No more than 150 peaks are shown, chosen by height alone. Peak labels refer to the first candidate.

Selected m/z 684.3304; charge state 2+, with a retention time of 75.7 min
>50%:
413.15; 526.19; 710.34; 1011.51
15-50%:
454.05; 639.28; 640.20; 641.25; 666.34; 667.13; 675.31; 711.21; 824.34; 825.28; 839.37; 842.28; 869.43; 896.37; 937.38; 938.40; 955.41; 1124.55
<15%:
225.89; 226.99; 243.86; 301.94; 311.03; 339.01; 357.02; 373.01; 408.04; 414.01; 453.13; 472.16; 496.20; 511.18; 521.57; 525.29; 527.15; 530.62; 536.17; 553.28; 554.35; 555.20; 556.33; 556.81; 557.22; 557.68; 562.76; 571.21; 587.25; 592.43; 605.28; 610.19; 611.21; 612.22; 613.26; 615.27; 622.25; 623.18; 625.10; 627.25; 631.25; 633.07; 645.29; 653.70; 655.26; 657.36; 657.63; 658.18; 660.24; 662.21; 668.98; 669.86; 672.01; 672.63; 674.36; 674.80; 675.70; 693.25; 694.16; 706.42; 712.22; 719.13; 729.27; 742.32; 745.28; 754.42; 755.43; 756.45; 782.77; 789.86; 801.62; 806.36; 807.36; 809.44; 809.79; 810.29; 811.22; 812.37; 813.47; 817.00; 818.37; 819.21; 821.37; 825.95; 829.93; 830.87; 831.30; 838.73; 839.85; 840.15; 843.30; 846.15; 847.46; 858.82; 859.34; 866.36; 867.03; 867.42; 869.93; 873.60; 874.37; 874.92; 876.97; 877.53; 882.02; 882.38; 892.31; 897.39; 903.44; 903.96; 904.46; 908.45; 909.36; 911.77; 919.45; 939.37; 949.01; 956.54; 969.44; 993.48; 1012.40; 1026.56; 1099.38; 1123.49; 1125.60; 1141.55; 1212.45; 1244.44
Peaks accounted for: {"413.15": "y3", "526.19": "y4", "639.28": "y5", "710.34": "y6", "839.37": "y7", "896.37": "y8", "1011.51": "y9", "1124.55": "y10", "562.76": "y10^2+", "357.02": "b3", "472.16": "b4", "658.18": "b6", "729.27": "b7", "842.28": "b8", "955.41": "b9", "1141.55": "b10", "1212.45": "b11", "821.37": "y7-H2O", "993.48": "y9-H2O", "339.01": "b3-H2O", "454.05": "b4-H2O", "511.18": "b5-H2O", "824.34": "b8-H2O", "937.38": "b9-H2O", "1123.49": "b10-H2O", "226.99": "b2-NH3 or y2", "675.31": "parent-H2O^2+", "414.01": "y3 M+1", "527.15": "y4 M+1", "711.21": "y6 M+1", "843.30": "b8 M+1", "897.39": "y8 M+1", "956.54": "b9 M+1", "1012.40": "y9 M+1", "1125.60": "y10 M+1"}
Best candidate: ENIDGEALIWAH, 99%
Elemental formula: C61H90N16O20; Monoisotopic mass: 1366.6517 Da; Cleavages seen: 10 of 11; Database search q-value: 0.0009; Observed mass: 1366.646 Da; Termini: one end was not made by the enzyme

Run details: The sample analysed here came from Rhizobium cf. leguminosarum. The sample: material: whole cell lysate; treatment: sulfoquinovose. Proteolysis: trypsin. Instrument: LTQ Orbitrap Elite; fragmentation: CID. Fragments were measured at unit resolution, so match them within 0.5 m/z.